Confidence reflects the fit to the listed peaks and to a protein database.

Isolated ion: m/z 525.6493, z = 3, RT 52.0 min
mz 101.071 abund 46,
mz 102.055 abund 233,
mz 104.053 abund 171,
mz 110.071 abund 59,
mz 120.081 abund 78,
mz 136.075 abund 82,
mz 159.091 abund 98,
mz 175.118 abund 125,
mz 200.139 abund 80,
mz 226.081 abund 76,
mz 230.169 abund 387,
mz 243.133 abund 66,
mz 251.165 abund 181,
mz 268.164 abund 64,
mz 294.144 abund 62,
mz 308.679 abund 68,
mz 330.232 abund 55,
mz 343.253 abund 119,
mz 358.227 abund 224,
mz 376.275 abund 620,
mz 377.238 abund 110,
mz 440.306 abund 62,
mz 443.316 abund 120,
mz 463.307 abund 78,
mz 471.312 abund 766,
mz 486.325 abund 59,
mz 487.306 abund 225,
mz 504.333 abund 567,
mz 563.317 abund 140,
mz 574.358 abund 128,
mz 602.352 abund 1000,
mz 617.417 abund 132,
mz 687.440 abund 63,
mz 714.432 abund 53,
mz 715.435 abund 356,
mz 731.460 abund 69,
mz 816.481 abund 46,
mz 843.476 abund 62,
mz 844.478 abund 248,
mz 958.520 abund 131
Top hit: (+229.16)-GALMLENLQK(+229.16), very high, 99%
Modified residues: a TMT 6/10/11-plex tag on the N-terminus and a TMT 6/10/11-plex tag on K10; Molecular formula: C64[13C]8H125N15[15N]2O19S; Intensity explained: 77%; Bonds covered: 8 of 9; Organism: Homo sapiens; Order not shown by the fragments: G1-A2
Peak assignments:
m/z 101.071: immonium Q
m/z 102.055: immonium E
m/z 104.053: immonium M
m/z 230.169: whole tag
m/z 243.133: int. LE
m/z 330.232: a2
m/z 358.227: b2
m/z 376.275: y1
m/z 443.316: a3
m/z 471.312: b3
m/z 486.325: y2-18
m/z 504.333: y2
m/z 574.358: a4
m/z 602.352: b4
m/z 617.417: y3
m/z 687.440: a5
m/z 714.432: y4-17
m/z 715.435: b5
m/z 731.460: y4
m/z 816.481: a6
m/z 843.476: y5-17
m/z 844.478: b6
m/z 958.520: b7

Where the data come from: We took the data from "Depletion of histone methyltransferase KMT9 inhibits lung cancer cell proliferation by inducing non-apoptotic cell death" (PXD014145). Sample: Homo sapiens. Proteins were digested with trypsin. The instrument in this experiment was Q Exactive; ions were fragmented by HCD.